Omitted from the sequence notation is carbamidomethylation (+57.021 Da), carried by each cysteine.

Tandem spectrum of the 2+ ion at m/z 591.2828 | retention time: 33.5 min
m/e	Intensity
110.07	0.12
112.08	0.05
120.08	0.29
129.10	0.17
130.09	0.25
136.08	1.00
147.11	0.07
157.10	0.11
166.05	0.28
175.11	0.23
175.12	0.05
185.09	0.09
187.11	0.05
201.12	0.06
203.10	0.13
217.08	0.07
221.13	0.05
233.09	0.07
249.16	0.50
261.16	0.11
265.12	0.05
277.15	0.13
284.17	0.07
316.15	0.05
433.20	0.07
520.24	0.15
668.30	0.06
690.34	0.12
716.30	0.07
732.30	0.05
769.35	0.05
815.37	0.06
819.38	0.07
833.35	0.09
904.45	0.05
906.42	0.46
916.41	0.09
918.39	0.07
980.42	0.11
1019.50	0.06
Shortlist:
* YNTDLYQHK: leaning, 65%
* another sequence or form: doubtful, 35%
Fragment assignments: 110.07 imm(H), 129.10 y1-H2O, 130.09 y1-NH3, 136.08 imm(Y), 147.11 y1, 284.17 y2, 520.24 internal-DLYQ, 904.45 y7

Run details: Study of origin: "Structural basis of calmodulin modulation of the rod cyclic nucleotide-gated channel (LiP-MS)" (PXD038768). Organism(s): Bos taurus. Protease: trypsin. Instrument: Orbitrap Exploris 480 (fragmentation by HCD).